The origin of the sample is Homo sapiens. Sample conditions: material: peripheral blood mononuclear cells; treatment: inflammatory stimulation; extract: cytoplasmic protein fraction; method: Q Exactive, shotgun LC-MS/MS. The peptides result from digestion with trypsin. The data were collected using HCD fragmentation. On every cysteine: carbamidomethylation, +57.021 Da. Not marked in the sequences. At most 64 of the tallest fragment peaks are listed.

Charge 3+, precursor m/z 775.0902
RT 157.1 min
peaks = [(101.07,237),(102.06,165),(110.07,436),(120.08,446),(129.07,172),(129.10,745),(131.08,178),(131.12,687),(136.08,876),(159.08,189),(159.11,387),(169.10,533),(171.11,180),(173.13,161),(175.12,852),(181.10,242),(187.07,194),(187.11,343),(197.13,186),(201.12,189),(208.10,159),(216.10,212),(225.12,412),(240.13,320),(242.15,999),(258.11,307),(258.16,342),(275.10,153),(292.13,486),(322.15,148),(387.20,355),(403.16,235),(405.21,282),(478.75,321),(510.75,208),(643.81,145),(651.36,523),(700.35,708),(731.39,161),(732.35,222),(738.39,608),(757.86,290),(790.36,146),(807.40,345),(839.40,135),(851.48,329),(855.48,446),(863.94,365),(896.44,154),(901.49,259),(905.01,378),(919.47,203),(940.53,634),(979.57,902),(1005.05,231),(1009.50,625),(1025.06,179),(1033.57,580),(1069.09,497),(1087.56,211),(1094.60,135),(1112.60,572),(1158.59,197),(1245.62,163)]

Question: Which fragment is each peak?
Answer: 101.07 is internal AG-CO; 102.06 is imm(E); 110.07 is imm(H); 120.08 is imm(F); 129.07 is internal AG; 131.08 is internal SA-CO; 159.08 is internal SA; 159.11 is a2; 169.10 is b2-H2O; 171.11 is internal AV; 173.13 is internal LS-CO; 175.12 is y1; 187.07 is internal GE; 187.11 is b2; 201.12 is internal LS; 216.10 is internal SAG; 240.13 is b3-H2O; 258.11 is internal AGE; 651.36 is y5; 738.39 is y6; 851.48 is y7; 855.48 is y14(2+); 905.01 is y15(2+); 940.53 is y16(2+); 979.57 is y8; 1005.05 is y17(2+); 1025.06 is y18-NH3(2+); 1033.57 is y18(2+); 1069.09 is y19(2+); 1094.60 is y9; 1112.60 is y20(2+)

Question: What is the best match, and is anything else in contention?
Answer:
* VSAGEAVVNRVFDKLSPLHER, 0.99

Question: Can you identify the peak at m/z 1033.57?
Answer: m/z: 1033.57 | Ion: y18(2+) | Description: the last 18 residues (GEAVVNRVFDKLSPLHER), charge 2+